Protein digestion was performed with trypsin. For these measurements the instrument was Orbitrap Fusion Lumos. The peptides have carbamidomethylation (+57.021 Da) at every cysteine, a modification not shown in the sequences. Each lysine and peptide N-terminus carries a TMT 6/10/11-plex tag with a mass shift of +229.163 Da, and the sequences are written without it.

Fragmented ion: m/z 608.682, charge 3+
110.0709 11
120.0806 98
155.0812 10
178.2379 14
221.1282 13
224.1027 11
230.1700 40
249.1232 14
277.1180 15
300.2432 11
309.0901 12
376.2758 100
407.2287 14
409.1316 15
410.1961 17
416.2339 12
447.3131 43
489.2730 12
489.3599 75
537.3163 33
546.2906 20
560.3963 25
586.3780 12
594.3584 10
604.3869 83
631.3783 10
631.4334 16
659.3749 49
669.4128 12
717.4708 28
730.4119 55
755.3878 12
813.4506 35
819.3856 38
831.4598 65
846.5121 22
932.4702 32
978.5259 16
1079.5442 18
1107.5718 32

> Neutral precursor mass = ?
1823.024 Da, i.e. (m/z − 1.00728) × 3.

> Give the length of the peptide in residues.
Residues: 12.

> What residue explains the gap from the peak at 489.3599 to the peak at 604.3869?
The difference is 115.0270, which corresponds to aspartate (D), residue mass 115.0269.

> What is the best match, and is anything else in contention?
VCGLATFEIDLK
Certainty: confident

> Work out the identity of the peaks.
y1+ 376.2758
y2+ 489.3599
y3+ 604.3869
y4+ 717.4708
y5+ 846.5121
b2+ 489.2730
b3+ 546.2906
b4+ 659.3749
b5+ 730.4119
b6+ 831.4598
b7+ 978.5259
b8+ 1107.5718
y3-H2O+ 586.3780
b6-H2O+ 813.4506
a4+ 631.3783
internal-TF-CO 221.1282
internal-TF 249.1232
internal-FE 277.1180
imm. F 120.0806
whole tag 230.1700

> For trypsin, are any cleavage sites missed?
No.